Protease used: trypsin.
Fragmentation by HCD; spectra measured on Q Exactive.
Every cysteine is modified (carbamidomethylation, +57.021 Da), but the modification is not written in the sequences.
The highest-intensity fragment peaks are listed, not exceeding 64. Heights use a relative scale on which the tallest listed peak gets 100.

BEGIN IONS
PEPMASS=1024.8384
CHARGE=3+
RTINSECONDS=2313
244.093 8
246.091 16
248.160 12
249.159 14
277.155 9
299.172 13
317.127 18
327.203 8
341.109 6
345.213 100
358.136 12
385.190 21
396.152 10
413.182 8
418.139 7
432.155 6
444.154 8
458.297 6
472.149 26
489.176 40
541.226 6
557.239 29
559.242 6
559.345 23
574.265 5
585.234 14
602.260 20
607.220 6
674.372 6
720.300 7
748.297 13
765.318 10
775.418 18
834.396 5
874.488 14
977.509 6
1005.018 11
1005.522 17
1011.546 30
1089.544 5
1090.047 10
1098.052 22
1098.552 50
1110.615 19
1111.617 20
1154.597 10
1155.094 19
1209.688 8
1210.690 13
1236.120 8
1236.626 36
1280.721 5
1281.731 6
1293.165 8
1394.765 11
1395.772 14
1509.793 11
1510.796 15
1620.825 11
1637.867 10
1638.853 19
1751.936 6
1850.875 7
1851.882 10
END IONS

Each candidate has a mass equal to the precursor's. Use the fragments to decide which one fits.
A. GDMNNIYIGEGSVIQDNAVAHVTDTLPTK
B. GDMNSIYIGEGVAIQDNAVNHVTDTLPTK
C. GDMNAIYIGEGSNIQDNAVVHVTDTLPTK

Answer: C
b and y ions matched: 9 for A, 10 for B and 21 for C.

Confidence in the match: 99%
What each peak is:
ion	m/z
y2	248.160
y3	345.213
y4	458.297
y5	559.345
y6	674.372
y7	775.418
y8	874.488
y9	1011.546
y10	1110.615
y11	1209.688
y12	1280.721
y13	1394.765
y14	1509.793
y19^2	1005.018
y21^2	1098.052
y22^2	1154.597
y23^2	1236.120
b4	418.139
b5	489.176
b6	602.260
b7	765.318
y3-H2O	327.203
y15-NH3	1620.825
y21-NH3^2	1089.544
b5-NH3	472.149
b6-NH3	585.234
b7-NH3	748.297
a6	574.265
internal QD	244.093
internal MN	246.091
internal IY-CO	249.159
internal IY	277.155
internal NAI	299.172
internal MNA	317.127
internal QDN	358.136
internal DMNA	432.155
y19^2+i	1005.522
y21-NH3^2+i	1090.047
y21^2+i	1098.552
y10+i	1111.617
y22^2+i	1155.094
y12+i	1281.731
y13+i	1395.772
y14+i	1510.796